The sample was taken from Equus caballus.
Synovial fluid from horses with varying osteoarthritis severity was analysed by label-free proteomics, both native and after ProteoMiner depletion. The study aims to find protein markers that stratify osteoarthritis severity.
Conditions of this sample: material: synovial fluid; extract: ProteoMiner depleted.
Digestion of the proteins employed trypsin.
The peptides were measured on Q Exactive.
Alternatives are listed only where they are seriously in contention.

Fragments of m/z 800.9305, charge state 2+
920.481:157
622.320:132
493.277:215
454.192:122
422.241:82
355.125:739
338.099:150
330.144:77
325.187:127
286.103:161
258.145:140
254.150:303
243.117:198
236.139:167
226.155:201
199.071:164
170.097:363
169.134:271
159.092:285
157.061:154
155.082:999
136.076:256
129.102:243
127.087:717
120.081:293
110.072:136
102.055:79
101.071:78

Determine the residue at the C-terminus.
K = lysine.

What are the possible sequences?
GPVAGWINALEAFQK
Confidence in the match: 99%

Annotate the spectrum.
- y3, 422.241
- y4, 493.277
- y5, 622.320
- y8, 920.481
- b2, 155.082
- b3, 254.150
- b4, 325.187
- y1-H2O, 129.102
- y2-NH3, 258.145
- b3-H2O, 236.139
- a2, 127.087
- a3, 226.155
- immonium Q, 101.071
- immonium E, 102.055
- immonium F, 120.081
- immonium W, 159.092

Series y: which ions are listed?
y3, y4, y5 and y8.

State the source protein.
Cytosolic non-specific dipeptidase (CNDP2, F7B5P1), residues 135 to 149; the same sequence is also encoded elsewhere (other genes: 1).

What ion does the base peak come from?
At m/z 155.082 the ion is b2, which denotes the first 2 residues (GP), charge 1+.

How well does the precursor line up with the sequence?
Taking 800.9277 as the calculated m/z, the error equals +3.4 ppm.